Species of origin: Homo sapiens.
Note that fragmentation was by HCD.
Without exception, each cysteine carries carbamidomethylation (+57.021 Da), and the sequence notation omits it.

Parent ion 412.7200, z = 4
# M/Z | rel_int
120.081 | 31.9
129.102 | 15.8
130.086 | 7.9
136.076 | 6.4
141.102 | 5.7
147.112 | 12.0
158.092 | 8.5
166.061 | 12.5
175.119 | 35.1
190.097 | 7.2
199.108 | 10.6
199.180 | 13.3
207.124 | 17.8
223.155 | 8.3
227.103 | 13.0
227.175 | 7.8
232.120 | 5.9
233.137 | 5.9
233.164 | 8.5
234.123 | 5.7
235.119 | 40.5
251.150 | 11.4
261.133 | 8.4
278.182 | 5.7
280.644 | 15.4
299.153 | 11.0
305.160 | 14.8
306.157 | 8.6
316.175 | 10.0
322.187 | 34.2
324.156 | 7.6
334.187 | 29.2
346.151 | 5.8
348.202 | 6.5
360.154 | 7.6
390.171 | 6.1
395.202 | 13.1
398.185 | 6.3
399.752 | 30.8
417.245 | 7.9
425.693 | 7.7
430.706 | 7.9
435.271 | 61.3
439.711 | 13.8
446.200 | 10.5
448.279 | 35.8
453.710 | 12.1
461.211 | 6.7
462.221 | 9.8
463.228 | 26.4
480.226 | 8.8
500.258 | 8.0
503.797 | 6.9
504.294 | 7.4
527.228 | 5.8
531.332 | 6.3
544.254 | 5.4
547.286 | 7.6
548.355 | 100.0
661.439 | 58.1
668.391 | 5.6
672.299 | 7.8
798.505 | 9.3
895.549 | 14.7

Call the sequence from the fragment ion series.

Given a precursor m/z of 412.7200 and a charge of 4+, the neutral mass equals 1646.851 Da.

From the C-terminus, the y series, with water plus one proton (19.018) as its origin:
y1 175.119: +156.101 = R
y2 322.187: +147.068 = F
y3 435.271: +113.084 = L/I
y4 548.355: +113.084 = L/I
y5 661.439: +113.084 = L/I
y6 798.505: +137.066 = H
y7 895.549: +97.044 = P
MH+ exceeds the last y ion by 752.31, corresponding to a stretch that the mass alone does not identify

With a proton (1.007) as the starting point, the b ladder from the N-terminus reads:
b ion 398.185: +397.178 = a stretch that the mass alone does not identify
b ion 527.228: +129.043 = E

Between the cleavages of b 527.228 and y 895.549, by the precursor mass: 226.09 = possibly E + P (order not shown)

Result: <397.178>E<226.09>PHLLLFR, incomplete where a mass is shown. Leu and Ile weigh the same, so both are written L.

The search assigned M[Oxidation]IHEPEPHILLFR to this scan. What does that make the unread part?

Gap 397.178 -> M[Oxidation]IH (397.178)
Gap 226.09 -> PE (226.095)
Total: 1646.860 Da calculated, 1646.851 Da from the precursor.

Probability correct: 99%
What each peak is: y4+ (548.355) | y3+ (435.271) | y5+ (661.439) | int. PH (235.119) | y7++ (448.279) | y1+ (175.119) | y2+ (322.187) | imm F (120.081) | y6++ (399.752) | b3-CH4SO+ (334.187) | b4-CH4SO+ (463.228) | int. PH-CO (207.124) | y2-NH3+ (305.160) | y7+ (895.549) | int. IL-CO (199.180) | int. EP (227.103) | int. IH (251.150) | int. EP-CO (199.108) | y6+ (798.505) | y1-NH3+ (158.092) | int. IH-CO (223.155) | int. IL (227.175) | b7++ (425.693) | int. PEP (324.156) | y8-H2O++ (503.797) | int. PEPH (461.211) | int. PHI (348.202) | y4-NH3+ (531.332) | b3+ (398.185) | b4+ (527.228)